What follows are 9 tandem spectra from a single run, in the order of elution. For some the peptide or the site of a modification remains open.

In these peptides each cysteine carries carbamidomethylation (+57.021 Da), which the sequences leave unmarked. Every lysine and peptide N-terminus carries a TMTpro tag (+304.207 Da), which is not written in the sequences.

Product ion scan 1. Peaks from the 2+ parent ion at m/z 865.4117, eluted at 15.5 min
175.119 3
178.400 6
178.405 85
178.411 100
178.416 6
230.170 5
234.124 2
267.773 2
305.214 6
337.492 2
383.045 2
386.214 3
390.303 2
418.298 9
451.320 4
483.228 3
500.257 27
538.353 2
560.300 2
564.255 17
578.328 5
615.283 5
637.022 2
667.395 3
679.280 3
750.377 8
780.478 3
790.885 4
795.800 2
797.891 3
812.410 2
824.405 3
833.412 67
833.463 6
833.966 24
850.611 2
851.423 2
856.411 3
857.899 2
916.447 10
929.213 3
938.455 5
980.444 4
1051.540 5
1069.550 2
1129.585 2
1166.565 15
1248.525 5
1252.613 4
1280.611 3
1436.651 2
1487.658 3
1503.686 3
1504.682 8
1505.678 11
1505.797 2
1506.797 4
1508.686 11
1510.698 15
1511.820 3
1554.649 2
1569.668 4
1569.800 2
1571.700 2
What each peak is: no assignments
Rank 1: no confident match

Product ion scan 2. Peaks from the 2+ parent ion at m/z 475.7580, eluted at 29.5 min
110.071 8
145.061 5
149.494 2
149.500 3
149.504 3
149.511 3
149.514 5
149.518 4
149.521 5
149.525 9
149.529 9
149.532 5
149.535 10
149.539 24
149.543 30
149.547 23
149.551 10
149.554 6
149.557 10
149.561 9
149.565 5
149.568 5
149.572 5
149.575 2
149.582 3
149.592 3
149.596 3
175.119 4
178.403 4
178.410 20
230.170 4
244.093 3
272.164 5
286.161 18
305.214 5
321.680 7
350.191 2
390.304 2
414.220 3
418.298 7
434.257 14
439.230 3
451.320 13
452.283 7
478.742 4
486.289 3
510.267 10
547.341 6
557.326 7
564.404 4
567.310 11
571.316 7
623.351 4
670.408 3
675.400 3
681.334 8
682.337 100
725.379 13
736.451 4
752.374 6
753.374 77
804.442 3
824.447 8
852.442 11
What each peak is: no assignments
Rank 1: no reliable match

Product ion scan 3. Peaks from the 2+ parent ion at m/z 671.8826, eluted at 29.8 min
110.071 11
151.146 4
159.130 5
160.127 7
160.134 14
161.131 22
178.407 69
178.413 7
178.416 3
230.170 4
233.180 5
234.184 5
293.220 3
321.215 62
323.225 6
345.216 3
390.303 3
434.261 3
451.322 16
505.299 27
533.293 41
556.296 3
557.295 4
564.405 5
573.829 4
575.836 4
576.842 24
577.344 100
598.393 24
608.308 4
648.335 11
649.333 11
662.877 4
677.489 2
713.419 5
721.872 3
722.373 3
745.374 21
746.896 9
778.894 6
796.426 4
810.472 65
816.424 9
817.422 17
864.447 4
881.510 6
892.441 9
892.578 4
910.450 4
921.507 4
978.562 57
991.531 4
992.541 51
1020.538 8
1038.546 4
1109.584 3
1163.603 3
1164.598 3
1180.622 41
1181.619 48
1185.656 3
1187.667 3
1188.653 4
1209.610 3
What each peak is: no assignments
Rank 1: no reliable match

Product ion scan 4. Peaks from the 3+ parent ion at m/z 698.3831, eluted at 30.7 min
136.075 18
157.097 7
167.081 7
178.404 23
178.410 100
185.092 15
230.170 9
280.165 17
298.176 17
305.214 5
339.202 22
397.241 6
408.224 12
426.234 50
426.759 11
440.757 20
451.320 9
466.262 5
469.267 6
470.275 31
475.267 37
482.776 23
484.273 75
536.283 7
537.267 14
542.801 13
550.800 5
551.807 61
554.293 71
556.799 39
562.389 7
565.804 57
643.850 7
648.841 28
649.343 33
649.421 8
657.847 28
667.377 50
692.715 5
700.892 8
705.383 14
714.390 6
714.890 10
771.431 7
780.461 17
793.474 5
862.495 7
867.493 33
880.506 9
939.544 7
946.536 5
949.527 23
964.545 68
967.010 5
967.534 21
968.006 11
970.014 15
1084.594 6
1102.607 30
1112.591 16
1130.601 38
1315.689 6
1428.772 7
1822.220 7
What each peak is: no assignments
Rank 1: no confident match

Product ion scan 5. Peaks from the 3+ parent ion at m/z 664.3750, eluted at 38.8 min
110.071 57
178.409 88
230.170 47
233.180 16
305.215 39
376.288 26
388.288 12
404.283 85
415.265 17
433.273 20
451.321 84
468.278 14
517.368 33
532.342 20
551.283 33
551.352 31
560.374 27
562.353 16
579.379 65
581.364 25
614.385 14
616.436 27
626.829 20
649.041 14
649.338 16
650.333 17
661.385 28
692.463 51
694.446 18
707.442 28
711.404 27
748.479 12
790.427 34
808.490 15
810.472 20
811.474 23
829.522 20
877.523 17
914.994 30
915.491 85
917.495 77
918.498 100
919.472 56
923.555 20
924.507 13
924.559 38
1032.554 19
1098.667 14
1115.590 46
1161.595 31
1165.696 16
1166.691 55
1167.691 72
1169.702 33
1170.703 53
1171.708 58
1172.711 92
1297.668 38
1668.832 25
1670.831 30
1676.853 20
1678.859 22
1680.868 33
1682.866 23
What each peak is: 110.071 [imm(H)], 305.215 [tag ion], 451.321 [y1], 468.278 [b1], 581.364 [b2], 649.338 [y9(2+)], 694.446 [b3], 1297.668 [y9]
Rank 1: YLLSSAYVDSHK, uncertain, 55% / none of these, uncertain, 45%

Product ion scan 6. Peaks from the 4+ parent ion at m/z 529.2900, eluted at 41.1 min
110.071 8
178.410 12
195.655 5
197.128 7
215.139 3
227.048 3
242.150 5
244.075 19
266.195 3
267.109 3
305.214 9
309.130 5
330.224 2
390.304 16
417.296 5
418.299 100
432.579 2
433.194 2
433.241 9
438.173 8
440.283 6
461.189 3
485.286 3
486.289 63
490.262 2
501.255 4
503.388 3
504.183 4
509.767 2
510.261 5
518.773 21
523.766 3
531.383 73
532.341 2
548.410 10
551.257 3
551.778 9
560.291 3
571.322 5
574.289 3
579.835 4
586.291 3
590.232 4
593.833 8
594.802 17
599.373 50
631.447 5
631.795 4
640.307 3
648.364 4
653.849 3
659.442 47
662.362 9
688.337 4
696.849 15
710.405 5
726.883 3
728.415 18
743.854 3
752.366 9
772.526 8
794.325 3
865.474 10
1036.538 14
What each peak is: no assignments
Rank 1: unknown

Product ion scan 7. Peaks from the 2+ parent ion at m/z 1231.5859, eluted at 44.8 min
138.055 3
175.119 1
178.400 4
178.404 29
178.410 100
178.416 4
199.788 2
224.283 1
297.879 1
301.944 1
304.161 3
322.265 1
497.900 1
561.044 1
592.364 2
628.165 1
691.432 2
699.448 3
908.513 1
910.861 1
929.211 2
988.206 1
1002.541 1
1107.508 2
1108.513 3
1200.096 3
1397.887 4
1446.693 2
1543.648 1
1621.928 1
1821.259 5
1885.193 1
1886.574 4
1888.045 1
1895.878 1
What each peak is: no assignments
Rank 1: unassigned

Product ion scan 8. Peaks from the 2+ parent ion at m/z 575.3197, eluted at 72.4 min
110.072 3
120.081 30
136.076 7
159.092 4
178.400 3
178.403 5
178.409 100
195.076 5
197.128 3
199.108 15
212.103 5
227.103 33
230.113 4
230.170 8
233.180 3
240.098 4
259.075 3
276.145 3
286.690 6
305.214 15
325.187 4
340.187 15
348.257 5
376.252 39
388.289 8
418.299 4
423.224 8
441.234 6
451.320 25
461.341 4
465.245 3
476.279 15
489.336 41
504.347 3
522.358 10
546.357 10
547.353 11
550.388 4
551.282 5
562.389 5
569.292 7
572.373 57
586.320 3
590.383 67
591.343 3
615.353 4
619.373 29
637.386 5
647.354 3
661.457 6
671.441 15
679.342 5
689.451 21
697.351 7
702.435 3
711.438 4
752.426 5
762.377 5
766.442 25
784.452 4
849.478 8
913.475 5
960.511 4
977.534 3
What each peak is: no assignments
Rank 1: no confident match

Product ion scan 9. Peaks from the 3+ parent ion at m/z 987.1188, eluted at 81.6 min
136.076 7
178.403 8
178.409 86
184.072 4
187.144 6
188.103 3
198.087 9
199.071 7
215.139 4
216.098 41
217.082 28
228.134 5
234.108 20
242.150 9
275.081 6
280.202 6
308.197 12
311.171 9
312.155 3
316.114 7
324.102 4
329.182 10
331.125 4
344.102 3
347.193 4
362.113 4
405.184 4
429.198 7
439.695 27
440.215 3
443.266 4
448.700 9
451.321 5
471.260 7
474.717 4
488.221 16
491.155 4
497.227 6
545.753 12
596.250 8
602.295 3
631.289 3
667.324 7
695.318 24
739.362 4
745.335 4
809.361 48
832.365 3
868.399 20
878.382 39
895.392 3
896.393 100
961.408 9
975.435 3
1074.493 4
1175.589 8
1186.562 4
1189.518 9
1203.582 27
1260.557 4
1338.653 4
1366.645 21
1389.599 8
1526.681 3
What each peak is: no assignments
Rank 1: no peptide assigned

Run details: Sampled organism(s): Homo sapiens. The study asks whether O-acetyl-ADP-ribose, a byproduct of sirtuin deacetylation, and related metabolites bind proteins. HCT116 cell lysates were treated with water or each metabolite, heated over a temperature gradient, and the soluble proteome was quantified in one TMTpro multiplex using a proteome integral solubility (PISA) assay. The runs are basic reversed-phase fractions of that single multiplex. Experimental condition: strain: HCT116; material: cell lysate; extract: soluble fraction after 48-58 °C heat gradient; multiplexed treatments: water control, O-acetyl-ADP-ribose, ADP-ribose, nicotinamide, NAD, AMP (1 mM each). Cleavage enzyme: trypsin. Fragmentation: HCD; instrument: Orbitrap Fusion Lumos.